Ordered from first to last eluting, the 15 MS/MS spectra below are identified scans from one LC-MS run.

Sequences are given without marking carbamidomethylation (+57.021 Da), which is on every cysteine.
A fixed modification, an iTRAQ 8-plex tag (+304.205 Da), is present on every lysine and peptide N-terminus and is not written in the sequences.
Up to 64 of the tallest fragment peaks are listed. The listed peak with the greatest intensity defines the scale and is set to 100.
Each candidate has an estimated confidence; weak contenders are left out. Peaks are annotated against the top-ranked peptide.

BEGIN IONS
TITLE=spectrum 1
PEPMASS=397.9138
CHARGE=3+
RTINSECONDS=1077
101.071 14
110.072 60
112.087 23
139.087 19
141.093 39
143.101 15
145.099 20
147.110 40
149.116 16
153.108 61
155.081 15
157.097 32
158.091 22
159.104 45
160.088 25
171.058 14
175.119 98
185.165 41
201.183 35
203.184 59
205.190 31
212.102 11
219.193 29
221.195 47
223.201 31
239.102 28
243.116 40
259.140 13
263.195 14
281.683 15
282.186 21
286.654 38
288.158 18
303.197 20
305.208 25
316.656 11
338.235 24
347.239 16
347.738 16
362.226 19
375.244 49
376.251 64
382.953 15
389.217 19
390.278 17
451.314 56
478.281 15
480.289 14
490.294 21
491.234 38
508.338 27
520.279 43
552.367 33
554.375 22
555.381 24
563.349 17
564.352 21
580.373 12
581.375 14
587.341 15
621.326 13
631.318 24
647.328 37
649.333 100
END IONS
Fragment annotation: 451.314 y1 +K, 508.338 y2 +G, 303.197 y3 2+ +P, 376.251 b1 +A, 587.341 b4 +PGG, 305.208 whole tag
Proposed peptides:
1. APGGPGK, probable
Modifications: only the fixed ones | Molecular formula: C39[13C]14H90N14[15N]2O14 | Order not shown by the fragments: P2-G4

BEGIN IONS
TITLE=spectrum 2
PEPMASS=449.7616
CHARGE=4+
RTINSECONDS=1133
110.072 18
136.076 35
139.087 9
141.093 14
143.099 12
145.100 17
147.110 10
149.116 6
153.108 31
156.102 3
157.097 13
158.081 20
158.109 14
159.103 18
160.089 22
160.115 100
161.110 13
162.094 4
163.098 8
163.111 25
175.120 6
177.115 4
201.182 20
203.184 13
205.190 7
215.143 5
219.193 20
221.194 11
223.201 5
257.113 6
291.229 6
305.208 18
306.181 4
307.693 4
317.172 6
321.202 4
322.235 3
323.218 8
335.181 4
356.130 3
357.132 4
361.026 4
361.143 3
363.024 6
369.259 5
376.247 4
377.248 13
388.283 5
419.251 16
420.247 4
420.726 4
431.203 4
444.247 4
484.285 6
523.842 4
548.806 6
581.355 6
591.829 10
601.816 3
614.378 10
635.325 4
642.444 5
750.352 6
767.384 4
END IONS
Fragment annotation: 614.378 y2 +YK, 307.693 y2 2+, 523.842 y3 2+ +K, 581.355 y4 2+ +D, 419.251 b1 +N, 635.325 b3 +TD, 750.352 b4 +D, 591.829 b5 2+ +K, 136.076 immonium Y, 305.208 whole tag
Proposed peptides:
1. NTDDKYK, probable
Modifications: only the fixed ones | Molecular formula: C58[13C]21H130N19[15N]3O24 | Order not shown by the fragments: T2-D3, Y6-K7

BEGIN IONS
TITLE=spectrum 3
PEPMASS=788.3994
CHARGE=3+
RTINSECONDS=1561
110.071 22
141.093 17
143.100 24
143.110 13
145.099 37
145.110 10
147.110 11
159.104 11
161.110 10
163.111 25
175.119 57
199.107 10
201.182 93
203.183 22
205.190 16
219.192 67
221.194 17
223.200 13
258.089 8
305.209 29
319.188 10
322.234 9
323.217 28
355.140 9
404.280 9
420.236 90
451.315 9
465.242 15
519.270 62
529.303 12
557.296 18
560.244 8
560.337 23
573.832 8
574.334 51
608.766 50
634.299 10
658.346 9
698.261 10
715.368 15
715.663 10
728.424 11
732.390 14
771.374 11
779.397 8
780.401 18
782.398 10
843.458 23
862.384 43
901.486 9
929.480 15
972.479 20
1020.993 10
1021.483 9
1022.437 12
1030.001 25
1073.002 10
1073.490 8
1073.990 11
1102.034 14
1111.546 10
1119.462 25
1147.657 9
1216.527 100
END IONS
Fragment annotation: 175.119 y1 +R, 519.270 y4 +CAI, 634.299 y5 +D, 862.384 y7 +PM, 1022.437 y8 +C, 1119.462 y9 +P, 560.244 y9 2+, 1216.527 y10 +P, 608.766 y10 2+, 972.479 y14 2+, 420.236 b1 +D, 557.296 b2 +H, 658.346 b3 +T, 715.368 b4 +G, 1147.657 b5 +K, 574.334 b5 2+, 1030.001 b13-NH3 2+, 529.303 a2, 782.398 precursor-H2O 3+, 258.089 internal PC, 355.140 internal PPC, 698.261 internal PPCPMD, 110.071 immonium H
Proposed peptides:
1. DHTGKPPCPMDCAIR, confident
Modifications: only the fixed ones | Molecular formula: C85[13C]14H163N29[15N]2O29S3 | Order not shown by the fragments: P9-M10, C12-I14

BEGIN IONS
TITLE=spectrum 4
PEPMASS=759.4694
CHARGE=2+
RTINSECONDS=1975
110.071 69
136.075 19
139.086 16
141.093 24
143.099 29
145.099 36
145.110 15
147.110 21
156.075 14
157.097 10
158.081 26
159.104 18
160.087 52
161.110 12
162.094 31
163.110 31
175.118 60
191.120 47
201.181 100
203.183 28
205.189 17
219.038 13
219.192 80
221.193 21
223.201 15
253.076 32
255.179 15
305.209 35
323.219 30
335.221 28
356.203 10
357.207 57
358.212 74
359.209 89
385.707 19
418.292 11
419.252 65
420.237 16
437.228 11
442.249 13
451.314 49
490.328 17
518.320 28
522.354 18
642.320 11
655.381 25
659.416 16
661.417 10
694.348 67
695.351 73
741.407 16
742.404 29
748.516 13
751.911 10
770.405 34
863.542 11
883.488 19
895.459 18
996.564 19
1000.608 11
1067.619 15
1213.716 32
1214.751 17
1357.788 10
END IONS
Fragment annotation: 451.314 y1 +K, 522.354 y2 +A, 748.516 y4 +LL, 863.542 y5 +D, 1000.608 y6 +H, 419.252 b1 +N, 518.320 b2 +V, 655.381 b3 +H, 770.405 b4 +D, 385.707 b4 2+, 883.488 b5 +L, 442.249 b5 2+, 996.564 b6 +L, 1067.619 b7 +A, 490.328 a2, 110.071 immonium H, 305.209 whole tag
Proposed peptides:
1. NVHDLLAK, confident
Modifications: only the fixed ones | Molecular formula: C54[13C]14H116N18[15N]2O18 | Order not shown by the fragments: none

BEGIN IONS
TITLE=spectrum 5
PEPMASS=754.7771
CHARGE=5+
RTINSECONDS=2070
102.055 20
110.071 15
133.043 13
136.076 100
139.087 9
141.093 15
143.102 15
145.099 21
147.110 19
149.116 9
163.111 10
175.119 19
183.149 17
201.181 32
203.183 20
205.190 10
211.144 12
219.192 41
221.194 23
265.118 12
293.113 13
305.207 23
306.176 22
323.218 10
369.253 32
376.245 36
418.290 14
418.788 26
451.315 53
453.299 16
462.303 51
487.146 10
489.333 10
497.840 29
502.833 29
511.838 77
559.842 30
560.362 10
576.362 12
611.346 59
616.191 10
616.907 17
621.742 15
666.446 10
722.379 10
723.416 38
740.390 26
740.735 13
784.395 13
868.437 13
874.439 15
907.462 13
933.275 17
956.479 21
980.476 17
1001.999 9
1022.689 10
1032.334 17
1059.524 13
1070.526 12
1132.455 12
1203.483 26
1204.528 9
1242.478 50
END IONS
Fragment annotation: 451.315 y1 +K, 611.346 y2 +C, 306.176 y2 2+, 740.390 y3 +E, 376.245 b1 +A, 489.333 b2 +L, 576.362 b3 +S, 1001.999 b15 2+, 1070.526 b16 2+ +H, 956.479 b23 3+, 722.379 y3-H2O, 102.055 immonium E, 110.071 immonium H, 133.043 immonium C(cam), 136.076 immonium Y
Proposed peptides:
1. ALSPM[+15.9949]PVCRPECVANHPITTSVEYECK, probable
Modifications: oxidation on M5 | Molecular formula: C147[13C]14H261N43[15N]2O50S4 | Order not shown by the fragments: P4-N15, P17-E23

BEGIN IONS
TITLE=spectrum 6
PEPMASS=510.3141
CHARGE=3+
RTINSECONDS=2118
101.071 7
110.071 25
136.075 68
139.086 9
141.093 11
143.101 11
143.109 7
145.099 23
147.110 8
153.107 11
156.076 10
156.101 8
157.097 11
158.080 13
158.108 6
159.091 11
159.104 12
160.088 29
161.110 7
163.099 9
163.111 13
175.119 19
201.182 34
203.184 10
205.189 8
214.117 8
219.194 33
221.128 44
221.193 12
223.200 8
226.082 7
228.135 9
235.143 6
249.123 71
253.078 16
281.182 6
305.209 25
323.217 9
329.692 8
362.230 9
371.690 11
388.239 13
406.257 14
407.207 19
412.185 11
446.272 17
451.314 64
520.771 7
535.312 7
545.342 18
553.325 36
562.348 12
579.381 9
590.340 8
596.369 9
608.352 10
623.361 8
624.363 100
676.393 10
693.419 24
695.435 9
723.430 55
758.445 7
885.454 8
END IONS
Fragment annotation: 451.314 y1 +K, 579.381 y2 +Q, 693.419 y3 +N, 562.348 y7 2+, 406.257 b1 +T, 553.325 b2 +F, 624.363 b3 +A, 723.430 b4 +V, 676.393 y3-NH3, 535.312 b2-H2O, 596.369 a3, 695.435 a4, 101.071 immonium Q, 305.209 whole tag
Proposed peptides:
1. TFAVINQK, confident
Modifications: only the fixed ones | Molecular formula: C56[13C]14H117N17[15N]2O18 | Order not shown by the fragments: none

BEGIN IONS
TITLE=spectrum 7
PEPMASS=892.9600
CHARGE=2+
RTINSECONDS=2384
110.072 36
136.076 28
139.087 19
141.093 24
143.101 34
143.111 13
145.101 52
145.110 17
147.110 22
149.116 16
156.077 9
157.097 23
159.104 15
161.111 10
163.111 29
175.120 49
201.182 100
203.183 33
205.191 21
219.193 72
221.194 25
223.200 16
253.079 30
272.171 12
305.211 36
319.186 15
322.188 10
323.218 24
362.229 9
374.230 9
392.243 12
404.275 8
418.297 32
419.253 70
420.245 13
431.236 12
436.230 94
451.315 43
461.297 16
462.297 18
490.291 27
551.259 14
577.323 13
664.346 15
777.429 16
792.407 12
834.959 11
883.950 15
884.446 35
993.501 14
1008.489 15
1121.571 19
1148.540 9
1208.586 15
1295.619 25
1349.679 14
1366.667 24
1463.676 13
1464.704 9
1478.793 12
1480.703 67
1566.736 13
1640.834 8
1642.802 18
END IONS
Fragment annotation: 175.120 y1 +R, 322.188 y2 +F, 436.230 y3 +N, 551.259 y4 +D, 777.429 y6 +LL, 993.501 y8 +SE, 1208.586 y10 +SQ, 1295.619 y11 +S, 1366.667 y12 +A, 419.253 b1 +N, 490.291 b2 +A, 577.323 b3 +S, 664.346 b4 +S, 792.407 b5 +Q, 1008.489 b7 +SE, 1121.571 b8 +L, 1349.679 b10 +LD, 462.297 a2, 883.950 precursor-H2O 2+, 884.446 precursor-NH3 2+, 305.211 whole tag
Proposed peptides:
1. NASSQSELLDNFR, confident
Modifications: only the fixed ones | Molecular formula: C68[13C]7H121N22[15N]O27 | Order not shown by the fragments: S6-E7

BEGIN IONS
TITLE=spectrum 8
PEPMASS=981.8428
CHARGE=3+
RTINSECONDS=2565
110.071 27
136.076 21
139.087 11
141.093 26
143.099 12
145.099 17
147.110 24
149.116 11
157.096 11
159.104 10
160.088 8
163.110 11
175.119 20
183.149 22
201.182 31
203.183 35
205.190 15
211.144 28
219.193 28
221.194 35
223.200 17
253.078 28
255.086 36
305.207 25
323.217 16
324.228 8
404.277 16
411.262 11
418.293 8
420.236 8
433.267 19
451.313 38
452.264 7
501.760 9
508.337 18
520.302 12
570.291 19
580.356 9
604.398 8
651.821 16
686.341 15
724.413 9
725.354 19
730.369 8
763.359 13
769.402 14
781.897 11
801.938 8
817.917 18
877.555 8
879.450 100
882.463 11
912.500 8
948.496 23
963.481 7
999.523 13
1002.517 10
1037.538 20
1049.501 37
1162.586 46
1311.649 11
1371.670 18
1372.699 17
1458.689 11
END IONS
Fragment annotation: 451.313 y1 +K, 508.337 y2 +G, 724.413 y4 +SE, 912.500 y6 +ST, 999.523 y7 +S, 1371.670 y11, 686.341 y11 2+, 1458.689 y12 +S, 433.267 b1 +Q, 520.302 b2 +S, 1049.501 b7, 1162.586 b8 +I, 882.463 y15-H2O 2+, 324.228 internal IPL, 411.262 internal PLIS
Proposed peptides:
1. QSPSSEEIPLISPGSMSSTSEGK, confident
Modifications: only the fixed ones | Molecular formula: C110[13C]14H207N31[15N]2O46S | Order not shown by the fragments: P3-E7, P9-I11, P13-M16, S18-T19, S20-E21

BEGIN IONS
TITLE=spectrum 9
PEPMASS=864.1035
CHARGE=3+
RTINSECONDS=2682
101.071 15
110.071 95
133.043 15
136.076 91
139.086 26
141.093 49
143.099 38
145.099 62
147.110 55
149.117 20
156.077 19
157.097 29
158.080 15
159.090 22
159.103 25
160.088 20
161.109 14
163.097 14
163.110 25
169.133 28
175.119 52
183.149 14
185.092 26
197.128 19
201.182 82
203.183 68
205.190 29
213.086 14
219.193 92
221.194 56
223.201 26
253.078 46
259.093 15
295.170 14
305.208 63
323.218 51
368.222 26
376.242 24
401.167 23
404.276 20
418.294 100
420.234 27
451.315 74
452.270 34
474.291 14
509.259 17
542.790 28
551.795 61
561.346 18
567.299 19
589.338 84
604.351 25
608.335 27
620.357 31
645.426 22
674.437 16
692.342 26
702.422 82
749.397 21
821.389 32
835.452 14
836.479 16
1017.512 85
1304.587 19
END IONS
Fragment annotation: 175.119 y1 +R, 692.342 y5, 821.389 y6 +E, 1017.512 y8 +PV, 509.259 y8 2+, 1304.587 y11 +GDD, 589.338 b2 +FH, 295.170 b2 2+, 702.422 b3 +I, 551.795 b7 2+, 608.335 b8 2+ +L, 542.790 b7-H2O 2+, 561.346 a2, 674.437 a3, 401.167 internal PSSE, 101.071 immonium Q, 110.071 immonium H
Proposed peptides:
1. FHIPSSELAGDDPVENFQQR, probable
Modifications: only the fixed ones | Molecular formula: C107[13C]7H172N31[15N]O37 | Order not shown by the fragments: F1-H2, P4-E7, G10-D12, P13-V14, N16-Q19

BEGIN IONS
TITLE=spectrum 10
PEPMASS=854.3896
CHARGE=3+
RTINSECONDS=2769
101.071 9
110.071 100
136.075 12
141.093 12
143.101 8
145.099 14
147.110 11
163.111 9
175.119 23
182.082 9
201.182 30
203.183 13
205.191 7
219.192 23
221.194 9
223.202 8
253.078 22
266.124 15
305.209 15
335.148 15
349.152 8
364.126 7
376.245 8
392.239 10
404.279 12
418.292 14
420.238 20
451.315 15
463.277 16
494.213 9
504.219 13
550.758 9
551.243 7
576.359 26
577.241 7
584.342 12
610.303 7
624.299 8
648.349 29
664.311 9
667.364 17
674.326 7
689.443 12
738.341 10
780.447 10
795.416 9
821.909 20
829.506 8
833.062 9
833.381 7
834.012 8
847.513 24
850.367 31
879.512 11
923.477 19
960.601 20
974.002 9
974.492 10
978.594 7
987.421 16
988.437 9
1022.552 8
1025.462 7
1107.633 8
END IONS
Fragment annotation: 175.119 y1 +R, 335.148 y2 +C, 664.311 y5 +LSE, 850.367 y7 +GE, 987.421 y8 +H, 494.213 y8 2+, 420.238 b1 +D, 648.349 b3 +LD, 795.416 b4 +F, 923.477 b5 +Q, 1022.552 b6 +V, 392.239 a1, 101.071 immonium Q, 110.071 immonium H, 305.209 whole tag
Proposed peptides:
1. DLDFQVEM[+15.9949]EFHGELSECR, confident
Modifications: oxidation on M8 | Molecular formula: C102[13C]7H165N28[15N]O38S2 | Order not shown by the fragments: L2-D3, E7-F10, G12-E13, L14-E16

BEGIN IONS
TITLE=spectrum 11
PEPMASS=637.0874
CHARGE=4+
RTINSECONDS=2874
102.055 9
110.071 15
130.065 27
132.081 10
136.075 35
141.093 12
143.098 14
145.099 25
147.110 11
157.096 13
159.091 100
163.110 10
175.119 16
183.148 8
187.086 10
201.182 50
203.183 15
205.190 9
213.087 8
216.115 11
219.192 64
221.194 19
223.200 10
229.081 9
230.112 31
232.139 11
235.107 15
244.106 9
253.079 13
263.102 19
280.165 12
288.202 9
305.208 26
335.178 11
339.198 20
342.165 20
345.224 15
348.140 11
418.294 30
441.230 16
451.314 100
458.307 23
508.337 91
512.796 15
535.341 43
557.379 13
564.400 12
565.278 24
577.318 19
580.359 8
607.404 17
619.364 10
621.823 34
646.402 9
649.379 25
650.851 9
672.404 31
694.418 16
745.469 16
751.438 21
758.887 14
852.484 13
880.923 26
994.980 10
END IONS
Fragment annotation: 175.119 y1 +R, 232.139 y2 +G, 345.224 y3 +L, 458.307 y4 +I, 557.379 y5 +V, 672.404 y6 +D, 512.796 b4 2+, 577.318 b5 2+ +E, 650.851 b6 2+ +F, 758.887 b8 2+ +TD, 880.923 b10 2+ +ED, 994.980 b12 2+ +ID, 102.055 immonium E
Proposed peptides:
1. GKDDEFTDEDIDVILGR, probable
Modifications: only the fixed ones | Molecular formula: C96[13C]14H177N27[15N]2O39 | Order not shown by the fragments: G1-D4, T7-D8, E9-D10

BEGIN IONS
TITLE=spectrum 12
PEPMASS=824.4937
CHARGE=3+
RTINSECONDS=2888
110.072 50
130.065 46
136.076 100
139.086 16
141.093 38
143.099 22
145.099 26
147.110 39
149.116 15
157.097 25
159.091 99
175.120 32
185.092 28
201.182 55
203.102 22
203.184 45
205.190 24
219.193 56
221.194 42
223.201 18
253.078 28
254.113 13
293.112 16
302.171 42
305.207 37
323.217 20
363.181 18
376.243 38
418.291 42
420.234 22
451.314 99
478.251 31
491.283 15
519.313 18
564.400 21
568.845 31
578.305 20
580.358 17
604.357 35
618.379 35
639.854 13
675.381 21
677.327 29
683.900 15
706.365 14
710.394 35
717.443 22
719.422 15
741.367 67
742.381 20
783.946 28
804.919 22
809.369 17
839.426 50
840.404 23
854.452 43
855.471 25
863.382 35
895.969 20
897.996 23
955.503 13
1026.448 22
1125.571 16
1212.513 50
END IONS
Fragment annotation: 451.314 y1 +K, 564.400 y2 +L, 519.313 b4 2+, 568.845 b5 2+ +V, 618.379 b6 2+ +V, 683.900 b7 2+ +M, 719.422 b8 2+ +A, 783.946 b9 2+ +E, 897.996 b11 2+ +VE, 675.381 b7-NH3 2+
Proposed peptides:
1. ADKNVVMAEVEILK, confident
Modifications: only the fixed ones | Molecular formula: C89[13C]21H191N26[15N]3O31S | Order not shown by the fragments: A1-N4, V10-E11

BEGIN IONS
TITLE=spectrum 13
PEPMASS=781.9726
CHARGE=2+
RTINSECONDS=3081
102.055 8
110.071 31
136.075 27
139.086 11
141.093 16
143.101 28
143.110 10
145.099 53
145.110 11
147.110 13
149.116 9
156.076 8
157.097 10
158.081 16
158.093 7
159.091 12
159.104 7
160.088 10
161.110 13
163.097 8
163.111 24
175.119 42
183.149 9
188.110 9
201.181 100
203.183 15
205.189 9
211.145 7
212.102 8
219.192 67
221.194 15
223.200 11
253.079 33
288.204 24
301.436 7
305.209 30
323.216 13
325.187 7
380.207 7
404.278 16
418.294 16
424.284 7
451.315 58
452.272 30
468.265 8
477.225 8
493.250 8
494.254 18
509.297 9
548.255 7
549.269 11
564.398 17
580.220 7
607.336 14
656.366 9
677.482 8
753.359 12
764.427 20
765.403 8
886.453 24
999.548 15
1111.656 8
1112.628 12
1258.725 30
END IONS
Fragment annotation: 451.315 y1 +K, 564.398 y2 +L, 677.482 y3 +I, 1111.656 y7, 452.272 b1 +F, 509.297 b2 +G, 656.366 b3 +F, 886.453 b5 +TE, 999.548 b6 +I, 1112.628 b7 +L, 424.284 a1, 102.055 immonium E, 305.209 whole tag
Proposed peptides:
1. FGFTEILK, probable
Modifications: only the fixed ones | Molecular formula: C61[13C]14H119N15[15N]2O18 | Order not shown by the fragments: T4-E5

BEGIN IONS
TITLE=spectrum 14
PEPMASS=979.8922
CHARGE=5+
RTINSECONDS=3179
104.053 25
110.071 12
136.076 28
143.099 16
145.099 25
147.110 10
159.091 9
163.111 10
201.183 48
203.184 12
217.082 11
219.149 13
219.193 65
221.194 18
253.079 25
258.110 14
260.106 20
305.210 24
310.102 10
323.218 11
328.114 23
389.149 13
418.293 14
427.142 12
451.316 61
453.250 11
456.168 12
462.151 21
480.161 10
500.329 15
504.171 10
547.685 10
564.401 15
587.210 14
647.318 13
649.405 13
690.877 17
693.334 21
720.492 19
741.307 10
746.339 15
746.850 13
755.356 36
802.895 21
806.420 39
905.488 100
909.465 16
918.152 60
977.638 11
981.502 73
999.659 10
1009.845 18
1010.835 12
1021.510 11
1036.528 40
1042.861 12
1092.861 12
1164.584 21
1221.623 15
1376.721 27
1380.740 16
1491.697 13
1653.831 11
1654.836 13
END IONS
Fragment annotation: 451.316 y1 +K, 564.401 y2 +I, 720.492 y4 +GV, 977.638 y7 +GSI, 1376.721 y20 2+, 918.152 y20 3+, 1009.845 y23 3+ +SGM, 1042.861 y24 3+ +V, 693.334 b4, 806.420 b5 +L, 905.488 b6 +V, 1036.528 b7 +M, 1164.584 b8 +Q, 1491.697 b11-H2O, 328.114 internal PDD, 389.149 internal MQE, 104.053 immonium M, 110.071 immonium H
Proposed peptides:
1. GESDLVMQEDTIFVSGMPDDASEDDVKDHFGSIGVIK, probable
Modifications: only the fixed ones | Molecular formula: C191[13C]21H336N51[15N]3O73S2 | Order not shown by the fragments: G1-D4, E9-F13, S15-M17, P18-F30, G31-I33, G34-V35

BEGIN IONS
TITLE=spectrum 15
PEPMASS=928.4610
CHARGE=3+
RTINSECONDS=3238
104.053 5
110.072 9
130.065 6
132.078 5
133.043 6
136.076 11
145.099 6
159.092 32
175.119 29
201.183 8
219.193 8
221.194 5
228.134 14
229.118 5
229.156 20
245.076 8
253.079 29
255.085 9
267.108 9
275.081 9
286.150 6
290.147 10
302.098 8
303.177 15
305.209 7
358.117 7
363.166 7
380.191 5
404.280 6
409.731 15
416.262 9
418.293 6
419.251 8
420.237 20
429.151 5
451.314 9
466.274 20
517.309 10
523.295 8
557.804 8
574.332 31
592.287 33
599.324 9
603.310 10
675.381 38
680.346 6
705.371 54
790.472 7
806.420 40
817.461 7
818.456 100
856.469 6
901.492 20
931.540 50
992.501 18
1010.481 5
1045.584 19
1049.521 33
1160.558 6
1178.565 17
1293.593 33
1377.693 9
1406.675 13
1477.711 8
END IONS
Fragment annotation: 175.119 y1 +R, 303.177 y2 +Q, 416.262 y3 +I, 517.309 y4 +T, 574.332 y5 +G, 675.381 y6 +T, 806.420 y7 +M, 992.501 y8 +W, 1049.521 y9 +G, 1178.565 y10 +E, 1293.593 y11 +D, 1406.675 y12 +I, 1477.711 y13 +A, 420.237 b1 +D, 592.287 b3 +GD, 705.371 b4 +L, 818.456 b5 +I, 931.540 b6 +I, 1045.584 b7 +N, 1377.693 b10 +CTA, 286.150 y2-NH3, 1160.558 y10-H2O, 228.134 internal IN, 229.118 internal DL, 245.076 internal DE, 275.081 internal NC, 302.098 internal DEG, 104.053 immonium M, 133.043 immonium C(cam), 159.092 immonium W
Proposed peptides:
1. DGDLIINCTAIDEGWMTGTIQR, confident
Modifications: only the fixed ones | Molecular formula: C111[13C]7H191N32[15N]O40S2 | Order not shown by the fragments: G2-D3, C8-T9

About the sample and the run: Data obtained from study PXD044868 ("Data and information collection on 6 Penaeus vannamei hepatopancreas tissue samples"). The sample was taken from Penaeus vannamei. Experimental condition: material: hepatopancreas; treatment: white spot syndrome virus infection; time: 12 h post infection. Digestion protease: trypsin. Instrument of acquisition: Q Exactive HF.